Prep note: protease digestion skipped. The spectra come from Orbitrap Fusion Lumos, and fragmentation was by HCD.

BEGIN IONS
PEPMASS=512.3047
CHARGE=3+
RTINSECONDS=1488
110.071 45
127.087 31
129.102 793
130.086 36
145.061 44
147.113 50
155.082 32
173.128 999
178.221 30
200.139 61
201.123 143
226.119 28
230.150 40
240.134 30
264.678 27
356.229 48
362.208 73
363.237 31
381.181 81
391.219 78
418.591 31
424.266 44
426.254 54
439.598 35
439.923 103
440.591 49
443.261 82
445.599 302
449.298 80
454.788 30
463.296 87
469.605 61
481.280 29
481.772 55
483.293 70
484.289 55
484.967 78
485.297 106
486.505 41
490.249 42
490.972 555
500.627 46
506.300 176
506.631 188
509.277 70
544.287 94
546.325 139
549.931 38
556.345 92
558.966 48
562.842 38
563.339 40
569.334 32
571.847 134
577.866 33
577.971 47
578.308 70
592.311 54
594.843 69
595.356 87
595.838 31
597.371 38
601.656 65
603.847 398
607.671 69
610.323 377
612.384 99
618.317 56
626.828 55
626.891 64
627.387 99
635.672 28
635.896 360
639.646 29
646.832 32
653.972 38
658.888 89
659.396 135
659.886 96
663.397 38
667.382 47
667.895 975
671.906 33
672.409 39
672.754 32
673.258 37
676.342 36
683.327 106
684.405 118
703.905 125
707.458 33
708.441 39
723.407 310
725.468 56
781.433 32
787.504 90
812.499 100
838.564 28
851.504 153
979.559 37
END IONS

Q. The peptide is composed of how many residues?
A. Residue count: 13.

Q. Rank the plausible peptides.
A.
1) SIKNIQKITKSM[Oxidation]K (confidence 99%)

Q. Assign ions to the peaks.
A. 129.102 y1-H2O; 130.086 y1-NH3; 147.113 y1; 173.128 a2; 201.123 b2; 230.150 y2-CH4SO; 356.229 int(IKN); 362.208 y6^2+; 381.181 y3; 426.254 y7^2+; 443.261 b4; 445.599 y11^3+; 463.296 b8^2+; 481.280 y8-H2O^2+; 481.772 y8-NH3^2+; 483.293 y12^3+; 484.289 int(KNIQ); 490.972 precursor-CH4SO^3+; 506.300 precursor-H2O^3+; 506.631 precursor-NH3^3+; 509.277 y4; 546.325 y5-CH4SO; 556.345 b5; 571.847 y10-CH4SO^2+; 577.866 b10^2+; 592.311 y5-H2O; 594.843 y10-H2O^2+; 603.847 y10^2+; 610.323 y5; 635.896 y11-CH4SO^2+; 658.888 y11-H2O^2+; 659.396 y11-H2O^2+ isotope; 667.382 b6-NH3; 667.895 y11^2+; 684.405 b6; 723.407 y6; 787.504 y7-CH4SO; 812.499 b7; 851.504 y7; 979.559 y8